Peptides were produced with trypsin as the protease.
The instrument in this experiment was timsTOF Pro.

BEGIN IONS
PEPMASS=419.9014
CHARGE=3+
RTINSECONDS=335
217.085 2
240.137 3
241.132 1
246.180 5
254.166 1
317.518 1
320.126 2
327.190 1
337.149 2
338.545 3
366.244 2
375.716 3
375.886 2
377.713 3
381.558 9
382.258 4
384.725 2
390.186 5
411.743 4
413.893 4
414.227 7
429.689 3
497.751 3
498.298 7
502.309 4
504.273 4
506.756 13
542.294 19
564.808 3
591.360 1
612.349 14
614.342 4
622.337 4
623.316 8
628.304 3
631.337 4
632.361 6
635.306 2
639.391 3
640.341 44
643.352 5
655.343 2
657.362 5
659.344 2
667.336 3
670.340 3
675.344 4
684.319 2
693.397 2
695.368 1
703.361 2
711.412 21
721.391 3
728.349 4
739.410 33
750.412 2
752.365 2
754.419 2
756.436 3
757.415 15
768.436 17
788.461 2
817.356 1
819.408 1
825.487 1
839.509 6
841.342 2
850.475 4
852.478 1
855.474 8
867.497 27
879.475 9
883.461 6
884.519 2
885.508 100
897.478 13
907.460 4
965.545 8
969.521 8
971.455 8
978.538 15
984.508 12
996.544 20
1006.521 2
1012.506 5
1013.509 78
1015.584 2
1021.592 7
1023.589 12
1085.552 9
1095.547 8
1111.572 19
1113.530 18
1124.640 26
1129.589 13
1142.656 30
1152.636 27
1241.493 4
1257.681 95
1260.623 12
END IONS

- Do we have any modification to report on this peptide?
  Nope.

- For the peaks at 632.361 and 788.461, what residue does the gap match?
  The gap is 156.100, which matches arginine (R), residue mass 156.101.

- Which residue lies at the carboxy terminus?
  Lysine [K].

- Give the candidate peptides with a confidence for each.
  DEKPRKEEVK
Match probability: 99%

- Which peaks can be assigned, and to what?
  246.180 (y2), 377.713 (b6++), 381.558 (y9+++), 382.258 (internal-KPR), 413.893 (parent-H2O+++), 497.751 (b8-H2O++), 498.298 (y8-H2O++), 506.756 (b8++), 632.361 (y5), 640.341 (internal-PRKEE), 739.410 (internal-PRKEEV), 754.419 (b6), 788.461 (y6), 867.497 (y7-H2O), 883.461 (b7), 885.508 (y7), 984.508 (a8), 1012.506 (b8), 1111.572 (b9), 1124.640 (y9-H2O), 1142.656 (y9), 1257.681 (parent)